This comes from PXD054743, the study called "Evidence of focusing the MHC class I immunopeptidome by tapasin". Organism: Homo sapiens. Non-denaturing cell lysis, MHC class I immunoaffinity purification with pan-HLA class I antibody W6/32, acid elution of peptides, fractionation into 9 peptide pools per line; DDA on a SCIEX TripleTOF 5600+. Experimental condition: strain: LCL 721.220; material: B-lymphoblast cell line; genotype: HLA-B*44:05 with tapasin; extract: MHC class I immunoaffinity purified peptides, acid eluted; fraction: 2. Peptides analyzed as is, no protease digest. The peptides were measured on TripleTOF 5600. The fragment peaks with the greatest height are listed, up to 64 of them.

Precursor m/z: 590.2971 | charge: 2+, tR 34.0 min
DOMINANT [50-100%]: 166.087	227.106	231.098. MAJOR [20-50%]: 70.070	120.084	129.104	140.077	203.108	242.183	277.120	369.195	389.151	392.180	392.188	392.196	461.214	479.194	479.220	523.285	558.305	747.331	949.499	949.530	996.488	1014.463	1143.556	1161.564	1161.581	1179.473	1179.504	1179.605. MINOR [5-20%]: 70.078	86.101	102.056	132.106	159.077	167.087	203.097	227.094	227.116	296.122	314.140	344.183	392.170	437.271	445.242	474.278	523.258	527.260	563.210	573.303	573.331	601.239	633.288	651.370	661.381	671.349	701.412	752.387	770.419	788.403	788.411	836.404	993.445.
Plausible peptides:
1. TELKTQSPEF (firm)
Mods: none
Elemental formula: C52H82N12O19
Precursor mass error: -1.9 ppm
Explained intensity: 28%
Bonds covered: 6 of 9
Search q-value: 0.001
From protein: Zinc finger protein 768 (ZNF768, Q9H5H4)
Order not shown by the fragments: T1-E2, K4-T5, P8-E9
Explained peaks: 102.056 imm. E | 166.087 y1 | 231.098 b2 | 277.120 y2-H2O | 344.183 b3 | 392.180 y3 | 445.242 int(KTQS) | 479.220 y4 | 573.331 b5 | 770.419 b7-H2O | 788.411 b7 | 836.404 y7 | 949.499 y8 | 996.488 b9-H2O